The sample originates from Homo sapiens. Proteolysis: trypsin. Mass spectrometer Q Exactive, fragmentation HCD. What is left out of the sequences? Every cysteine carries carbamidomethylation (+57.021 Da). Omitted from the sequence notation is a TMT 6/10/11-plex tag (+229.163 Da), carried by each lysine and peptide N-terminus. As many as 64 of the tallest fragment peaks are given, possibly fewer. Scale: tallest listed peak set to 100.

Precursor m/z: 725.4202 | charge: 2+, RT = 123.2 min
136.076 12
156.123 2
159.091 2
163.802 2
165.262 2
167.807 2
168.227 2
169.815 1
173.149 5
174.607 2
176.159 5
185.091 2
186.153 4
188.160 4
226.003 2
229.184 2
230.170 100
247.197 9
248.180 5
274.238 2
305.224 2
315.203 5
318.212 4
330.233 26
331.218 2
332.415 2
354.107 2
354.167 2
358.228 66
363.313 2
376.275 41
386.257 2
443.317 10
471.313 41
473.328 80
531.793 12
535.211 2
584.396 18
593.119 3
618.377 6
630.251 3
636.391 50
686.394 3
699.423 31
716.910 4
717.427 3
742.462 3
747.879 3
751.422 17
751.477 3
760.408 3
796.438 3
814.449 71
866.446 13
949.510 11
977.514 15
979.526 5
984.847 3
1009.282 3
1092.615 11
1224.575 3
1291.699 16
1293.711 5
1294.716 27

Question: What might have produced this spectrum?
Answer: QLLDDYPK (confidence 0.99)

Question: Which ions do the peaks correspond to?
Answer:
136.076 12 immonium Y
156.123 2 unassigned
159.091 2 unassigned
163.802 2 unassigned
165.262 2 unassigned
167.807 2 unassigned
168.227 2 unassigned
169.815 1 unassigned
173.149 5 unassigned
174.607 2 unassigned
176.159 5 unassigned
185.091 2 unassigned
186.153 4 unassigned
188.160 4 unassigned
226.003 2 unassigned
229.184 2 unassigned
230.170 100 tag ion
247.197 9 unassigned
248.180 5 unassigned
274.238 2 unassigned
305.224 2 unassigned
315.203 5 unassigned
318.212 4 unassigned
330.233 26 a1
331.218 2 unassigned
332.415 2 unassigned
354.107 2 unassigned
354.167 2 unassigned
358.228 66 b1
363.313 2 unassigned
376.275 41 y1
386.257 2 unassigned
443.317 10 a2
471.313 41 b2
473.328 80 y2
531.793 12 unassigned
535.211 2 unassigned
584.396 18 b3
593.119 3 unassigned
618.377 6 y3-18
630.251 3 unassigned
636.391 50 y3
686.394 3 unassigned
699.423 31 b4
716.910 4 precursor-17^2
717.427 3 unassigned
742.462 3 unassigned
747.879 3 unassigned
751.422 17 y4
751.477 3 unassigned
760.408 3 unassigned
796.438 3 b5-18
814.449 71 b5
866.446 13 y5
949.510 11 unassigned
977.514 15 b6
979.526 5 y6
984.847 3 unassigned
1009.282 3 unassigned
1092.615 11 y7
1224.575 3 unassigned
1291.699 16 unassigned
1293.711 5 unassigned
1294.716 27 unassigned